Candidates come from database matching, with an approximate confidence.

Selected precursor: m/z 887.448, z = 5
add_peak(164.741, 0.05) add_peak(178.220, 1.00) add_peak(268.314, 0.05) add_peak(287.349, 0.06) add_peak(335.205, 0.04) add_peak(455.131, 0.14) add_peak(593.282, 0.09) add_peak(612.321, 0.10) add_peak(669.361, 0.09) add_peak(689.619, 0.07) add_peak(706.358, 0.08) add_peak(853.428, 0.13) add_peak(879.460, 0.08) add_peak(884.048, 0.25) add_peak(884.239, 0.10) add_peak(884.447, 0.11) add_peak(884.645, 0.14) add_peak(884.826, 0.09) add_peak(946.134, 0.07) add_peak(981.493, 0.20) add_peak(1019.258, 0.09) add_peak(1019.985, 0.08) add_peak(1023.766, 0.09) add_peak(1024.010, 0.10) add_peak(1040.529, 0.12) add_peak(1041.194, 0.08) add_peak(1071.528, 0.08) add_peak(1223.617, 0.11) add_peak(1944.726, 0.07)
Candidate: QTIGNSC[+57.0215]GTIGLIHAVANNQDKLGFEDGSVLK[+114.0429]QFLSETEK
Reliability: about even
Competing matches: QTIGNSC[+57.0215]GTIGLIHAVANNQDK[+114.0429]LGFEDGSVLKQFLSETEK (less likely)
These differ only in where the modification sits.
Interpreted peaks (best match): 593.28 (y5); 612.32 (y9(2+)); 706.36 (y6); 853.43 (y7); 884.05 (parent-NH3(5+)); 981.49 (y8); 1223.62 (y9)

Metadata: The material is from Homo sapiens. Sample details: strain: HEK293T; material: cells; genotype: mysterin RING finger mutant (H4014N) overexpression; extract: K-ε-GG ubiquitin remnant peptide enrichment. The protease here was trypsin. The mass spectrometer used was Orbitrap Fusion Lumos, with HCD as the fragmentation method.